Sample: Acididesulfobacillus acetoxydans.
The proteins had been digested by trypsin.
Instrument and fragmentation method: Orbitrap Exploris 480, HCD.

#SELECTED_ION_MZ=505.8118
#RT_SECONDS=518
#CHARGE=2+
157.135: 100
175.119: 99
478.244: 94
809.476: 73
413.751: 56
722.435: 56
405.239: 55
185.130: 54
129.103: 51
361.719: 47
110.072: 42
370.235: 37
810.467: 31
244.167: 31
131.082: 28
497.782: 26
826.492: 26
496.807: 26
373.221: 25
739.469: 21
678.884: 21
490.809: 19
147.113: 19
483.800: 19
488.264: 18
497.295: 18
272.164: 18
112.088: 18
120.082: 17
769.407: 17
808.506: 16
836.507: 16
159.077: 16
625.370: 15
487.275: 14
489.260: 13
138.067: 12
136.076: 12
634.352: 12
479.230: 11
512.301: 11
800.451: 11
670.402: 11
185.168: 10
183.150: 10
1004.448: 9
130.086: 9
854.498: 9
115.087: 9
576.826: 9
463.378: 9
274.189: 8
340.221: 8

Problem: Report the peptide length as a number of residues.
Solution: 9 residues long.

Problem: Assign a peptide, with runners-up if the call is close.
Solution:
#1 AISPIRPTR 90%

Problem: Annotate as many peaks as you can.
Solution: [(112.088, "imm(R-17)"), (157.135, "a2"), (175.119, "y1"), (185.130, "b2"), (244.167, "a3"), (272.164, "b3"), (361.719, "y6-17(2+)"), (370.235, "y6(2+)"), (373.221, "y3"), (405.239, "y7-17(2+)"), (413.751, "y7(2+)"), (496.807, "precursor-18(2+)"), (497.295, "precursor-17(2+)"), (512.301, "y4-17"), (625.370, "y5-17"), (722.435, "y6-17"), (739.469, "y6"), (808.506, "a8"), (809.476, "y7-17"), (826.492, "y7"), (836.507, "b8")]